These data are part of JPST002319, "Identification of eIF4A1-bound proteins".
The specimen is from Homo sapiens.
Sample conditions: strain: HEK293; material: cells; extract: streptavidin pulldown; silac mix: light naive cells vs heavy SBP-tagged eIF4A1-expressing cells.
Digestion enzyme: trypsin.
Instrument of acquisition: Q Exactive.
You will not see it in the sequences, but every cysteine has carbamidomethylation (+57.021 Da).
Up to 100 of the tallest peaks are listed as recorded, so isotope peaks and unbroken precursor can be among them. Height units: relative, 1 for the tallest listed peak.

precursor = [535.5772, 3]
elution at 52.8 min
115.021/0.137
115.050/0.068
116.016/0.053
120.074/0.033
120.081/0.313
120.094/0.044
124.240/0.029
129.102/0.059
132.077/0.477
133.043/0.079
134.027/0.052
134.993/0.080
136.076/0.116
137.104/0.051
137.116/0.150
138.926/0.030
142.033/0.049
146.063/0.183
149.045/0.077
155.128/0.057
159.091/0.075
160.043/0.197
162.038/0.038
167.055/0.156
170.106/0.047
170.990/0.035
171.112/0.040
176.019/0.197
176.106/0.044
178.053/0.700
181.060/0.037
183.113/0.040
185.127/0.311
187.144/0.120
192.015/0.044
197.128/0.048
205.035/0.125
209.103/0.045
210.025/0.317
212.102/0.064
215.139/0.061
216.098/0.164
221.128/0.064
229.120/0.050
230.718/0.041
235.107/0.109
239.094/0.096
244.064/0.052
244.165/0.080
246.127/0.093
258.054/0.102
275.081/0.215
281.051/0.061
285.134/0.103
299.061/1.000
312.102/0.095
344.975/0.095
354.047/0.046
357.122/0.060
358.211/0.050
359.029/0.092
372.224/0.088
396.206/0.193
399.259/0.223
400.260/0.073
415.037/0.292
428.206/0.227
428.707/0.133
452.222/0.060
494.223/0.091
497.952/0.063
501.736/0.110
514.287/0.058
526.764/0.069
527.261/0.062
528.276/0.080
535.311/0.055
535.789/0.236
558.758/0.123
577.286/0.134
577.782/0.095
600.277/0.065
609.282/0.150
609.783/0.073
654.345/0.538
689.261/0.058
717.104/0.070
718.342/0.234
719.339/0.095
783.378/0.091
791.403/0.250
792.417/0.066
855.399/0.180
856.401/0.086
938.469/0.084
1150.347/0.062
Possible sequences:
1. NCLTNFHGM[+15.9949]DLTR[+10.0083] (confidence 0.99)
Calculated monoisotopic mass: 1603.7111 Da
Intensity explained: 35%
Bond coverage: 9 of 12
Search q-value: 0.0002
Residues whose order the peaks leave open: N1-C2, G8-M9, L11-T12
Peaks accounted for: 120.081: immonium F; 133.043: immonium C(cam); 185.127: y1; 258.054: b2-NH3; 275.081: b2; 396.206: y7-CH4SO 2+; 399.259: y3; 400.260: y3 isotope; 428.206: y7 2+; 428.707: y7 2+ isotope; 501.736: y8 2+; 514.287: y4; 526.764: y9-CH4SO 2+; 527.261: y9-CH4SO 2+ isotope; 558.758: y9 2+; 577.286: y10-CH4SO 2+; 577.782: y10-CH4SO 2+ isotope; 600.277: y10-H2O 2+; 609.282: y10 2+; 609.783: y10 2+ isotope; 654.345: y6-CH4SO; 718.342: y6; 719.339: y6 isotope; 791.403: y7-CH4SO; 855.399: y7; 856.401: y7 isotope; 938.469: y8-CH4SO